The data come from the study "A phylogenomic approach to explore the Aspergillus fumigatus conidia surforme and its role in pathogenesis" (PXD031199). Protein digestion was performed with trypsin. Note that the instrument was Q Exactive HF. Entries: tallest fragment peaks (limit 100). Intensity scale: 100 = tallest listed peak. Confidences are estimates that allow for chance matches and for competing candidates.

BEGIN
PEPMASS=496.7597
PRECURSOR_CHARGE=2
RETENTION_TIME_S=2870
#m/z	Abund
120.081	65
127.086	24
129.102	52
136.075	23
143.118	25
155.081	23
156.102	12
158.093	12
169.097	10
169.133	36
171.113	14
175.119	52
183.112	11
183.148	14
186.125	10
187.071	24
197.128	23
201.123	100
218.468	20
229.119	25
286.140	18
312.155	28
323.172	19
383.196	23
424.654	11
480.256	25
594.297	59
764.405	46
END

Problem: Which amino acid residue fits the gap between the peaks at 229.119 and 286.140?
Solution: The gap is 57.021, which matches glycine (G), residue mass 57.021.

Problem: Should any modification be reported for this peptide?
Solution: No, there is none to report.

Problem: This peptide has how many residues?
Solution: The peptide has 10 residues.

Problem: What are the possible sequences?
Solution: DIGIGGSFAR 0.98

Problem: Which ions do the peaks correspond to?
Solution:
201.123	a2
120.081	imm F
594.297	y6
175.119	y1
764.405	y8
229.119	b2
480.256	y4
143.118	IG-CO internal
286.140	b3
171.113	IG internal
158.093	y1-NH3